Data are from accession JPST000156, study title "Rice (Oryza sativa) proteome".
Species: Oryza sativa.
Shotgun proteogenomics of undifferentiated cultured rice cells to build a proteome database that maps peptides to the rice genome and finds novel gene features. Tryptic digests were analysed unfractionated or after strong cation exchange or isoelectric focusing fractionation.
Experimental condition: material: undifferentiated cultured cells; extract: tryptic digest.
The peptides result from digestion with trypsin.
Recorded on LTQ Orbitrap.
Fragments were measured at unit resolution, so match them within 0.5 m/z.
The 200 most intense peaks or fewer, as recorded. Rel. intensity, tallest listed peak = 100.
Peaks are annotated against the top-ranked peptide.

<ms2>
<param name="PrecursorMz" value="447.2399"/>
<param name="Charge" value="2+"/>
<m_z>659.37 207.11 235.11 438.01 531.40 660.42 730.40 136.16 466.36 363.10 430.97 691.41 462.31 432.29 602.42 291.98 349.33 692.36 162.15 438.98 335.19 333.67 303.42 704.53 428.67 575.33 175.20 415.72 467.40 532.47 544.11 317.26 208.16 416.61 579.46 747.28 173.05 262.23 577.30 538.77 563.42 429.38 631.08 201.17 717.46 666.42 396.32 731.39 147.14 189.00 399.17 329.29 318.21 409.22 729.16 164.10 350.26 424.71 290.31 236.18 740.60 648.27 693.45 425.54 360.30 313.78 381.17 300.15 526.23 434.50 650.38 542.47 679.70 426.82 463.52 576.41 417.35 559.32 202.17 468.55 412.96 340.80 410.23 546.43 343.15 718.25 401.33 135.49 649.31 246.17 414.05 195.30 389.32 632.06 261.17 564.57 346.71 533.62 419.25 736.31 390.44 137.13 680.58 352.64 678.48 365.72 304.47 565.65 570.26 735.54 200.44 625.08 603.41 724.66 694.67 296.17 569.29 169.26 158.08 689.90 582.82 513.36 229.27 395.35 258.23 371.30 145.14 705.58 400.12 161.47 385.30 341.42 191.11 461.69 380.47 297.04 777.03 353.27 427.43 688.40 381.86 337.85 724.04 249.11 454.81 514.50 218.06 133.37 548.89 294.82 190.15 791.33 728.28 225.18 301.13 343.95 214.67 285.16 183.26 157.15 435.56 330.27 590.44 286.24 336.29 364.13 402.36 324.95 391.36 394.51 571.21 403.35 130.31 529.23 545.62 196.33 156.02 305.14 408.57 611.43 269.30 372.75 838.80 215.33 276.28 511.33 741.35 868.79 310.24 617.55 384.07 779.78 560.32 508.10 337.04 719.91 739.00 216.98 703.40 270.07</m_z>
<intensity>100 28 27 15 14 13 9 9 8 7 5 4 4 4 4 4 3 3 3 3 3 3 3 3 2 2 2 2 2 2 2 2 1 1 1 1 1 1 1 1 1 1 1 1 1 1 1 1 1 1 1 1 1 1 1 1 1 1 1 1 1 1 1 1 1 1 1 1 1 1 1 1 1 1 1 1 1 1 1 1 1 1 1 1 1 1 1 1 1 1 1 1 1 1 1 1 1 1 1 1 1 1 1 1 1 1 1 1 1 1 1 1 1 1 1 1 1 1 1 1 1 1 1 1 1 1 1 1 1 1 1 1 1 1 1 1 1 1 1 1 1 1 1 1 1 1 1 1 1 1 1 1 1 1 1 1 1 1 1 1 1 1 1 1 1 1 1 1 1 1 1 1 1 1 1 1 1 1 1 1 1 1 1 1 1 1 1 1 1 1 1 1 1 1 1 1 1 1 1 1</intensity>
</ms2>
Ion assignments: a(2)+ at 207.11, b(2)+ at 235.11, b(3)+ at 291.98, a(4)+ at 335.19, b(4)+ at 363.10, b(4)+ iso1 at 364.13, y(4)+ at 432.29, parent-H2O++ at 438.01, b(5)+ at 462.31, y(5)+ at 531.40, y(5)+ iso1 at 532.47, y(6)+ at 602.42, y(6)+ iso1 at 603.41, y(7)+ at 659.37, y(7)+ iso1 at 660.42, y(8)+ at 730.40, y(8)+ iso1 at 731.39
Rank 1: YAGAVDAVK (prob. 0.99)
Modifications: none | Error: -0.2 ppm | Share of listed intensity explained: 65% | Bonds covered: 5 of 8 | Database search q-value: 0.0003 | Neutral mass: 892.465 Da | Order not fixed by the main ion series: D6-K9